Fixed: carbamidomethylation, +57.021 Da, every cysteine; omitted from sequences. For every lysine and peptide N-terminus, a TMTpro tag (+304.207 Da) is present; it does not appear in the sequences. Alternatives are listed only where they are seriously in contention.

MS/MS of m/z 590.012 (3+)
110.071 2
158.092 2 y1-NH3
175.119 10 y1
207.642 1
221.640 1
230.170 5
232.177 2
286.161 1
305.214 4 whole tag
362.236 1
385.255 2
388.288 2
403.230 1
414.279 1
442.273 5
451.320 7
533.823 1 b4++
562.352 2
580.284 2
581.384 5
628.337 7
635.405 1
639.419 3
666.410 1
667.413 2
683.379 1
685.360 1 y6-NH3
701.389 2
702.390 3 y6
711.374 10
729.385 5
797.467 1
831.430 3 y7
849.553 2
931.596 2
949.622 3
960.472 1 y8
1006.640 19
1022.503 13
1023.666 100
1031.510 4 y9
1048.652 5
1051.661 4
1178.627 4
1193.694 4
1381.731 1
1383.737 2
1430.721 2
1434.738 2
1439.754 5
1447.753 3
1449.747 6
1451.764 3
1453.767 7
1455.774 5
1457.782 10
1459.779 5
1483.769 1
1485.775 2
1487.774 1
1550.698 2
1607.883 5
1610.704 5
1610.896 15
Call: KAEEQVQATR
Conf.: fairly high, 90%
Calculated monoisotopic mass: 1767.0136 Da; Intensity explained: 9%; Backbone bonds with an ion: 5 of 9; Protein match: Tax1-binding protein 1 homolog (Tax1bp1, Q3UKC1); Residues: 358-367; Residues the ladder does not order: Q5-T9

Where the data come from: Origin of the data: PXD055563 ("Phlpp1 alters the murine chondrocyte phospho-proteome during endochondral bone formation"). The sample was sourced from Mus musculus. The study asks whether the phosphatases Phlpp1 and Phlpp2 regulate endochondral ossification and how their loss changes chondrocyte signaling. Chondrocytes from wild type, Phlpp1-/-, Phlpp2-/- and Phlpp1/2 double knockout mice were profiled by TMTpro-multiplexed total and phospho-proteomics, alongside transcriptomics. Recorded for this sample: material: chondrocytes; extract: total protein (unenriched); fraction: 03. The protein sample was treated with trypsin for digestion. The instrument in this experiment was Orbitrap Fusion Lumos.